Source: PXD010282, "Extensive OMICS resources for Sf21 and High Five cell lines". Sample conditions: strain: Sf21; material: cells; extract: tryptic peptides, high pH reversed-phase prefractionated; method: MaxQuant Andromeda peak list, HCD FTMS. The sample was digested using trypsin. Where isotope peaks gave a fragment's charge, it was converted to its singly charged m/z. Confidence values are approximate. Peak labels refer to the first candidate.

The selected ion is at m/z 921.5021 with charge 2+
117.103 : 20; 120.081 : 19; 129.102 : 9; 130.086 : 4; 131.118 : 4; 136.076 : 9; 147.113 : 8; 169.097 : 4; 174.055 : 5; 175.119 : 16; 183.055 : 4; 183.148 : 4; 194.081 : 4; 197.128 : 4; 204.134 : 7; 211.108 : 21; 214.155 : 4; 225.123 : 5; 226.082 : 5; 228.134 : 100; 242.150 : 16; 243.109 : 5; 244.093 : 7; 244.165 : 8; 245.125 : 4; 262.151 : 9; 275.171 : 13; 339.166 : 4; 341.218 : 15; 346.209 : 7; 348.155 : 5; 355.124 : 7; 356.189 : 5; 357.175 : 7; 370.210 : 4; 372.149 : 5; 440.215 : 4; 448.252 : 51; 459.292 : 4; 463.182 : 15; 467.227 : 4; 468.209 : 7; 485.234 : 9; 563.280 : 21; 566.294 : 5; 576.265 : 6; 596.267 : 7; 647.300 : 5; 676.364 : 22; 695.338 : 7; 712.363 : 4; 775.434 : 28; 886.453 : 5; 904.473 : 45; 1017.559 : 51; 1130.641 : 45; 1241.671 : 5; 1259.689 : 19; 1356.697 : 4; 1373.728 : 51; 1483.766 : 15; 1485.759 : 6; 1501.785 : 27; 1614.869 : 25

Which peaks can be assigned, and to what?
175.12 y1
262.15 y2
448.25 y4
563.28 y5
676.36 y6
775.43 y7
904.47 y8
1017.56 y9
1130.64 y10
1259.69 y11
1373.73 y12
1501.79 y13
1614.87 y14
228.13 b2
341.22 b3
712.36 b6
245.13 y2-NH3
1241.67 y11-H2O
1356.70 y12-NH3
1483.77 y13-H2O
211.11 b2-NH3
566.29 b5-NH3
695.34 b6-NH3
214.16 internal-QI-CO
226.08 internal-NE-H2O
242.15 internal-QI
243.11 internal-QN
244.09 internal-NE
339.17 internal-NEL-H2O
357.18 internal-NEL
370.21 internal-QIQ
372.15 internal-QNE
485.23 internal-IQNE

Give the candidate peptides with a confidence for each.
1. VQIQNELLEVIDSVSR: 0.99

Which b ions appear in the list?
b2, b3 and b6.

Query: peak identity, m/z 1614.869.
That's y14 at m/z 1614.869, in other words the last 14 residues (IQNELLEVIDSVSR), charge 1+.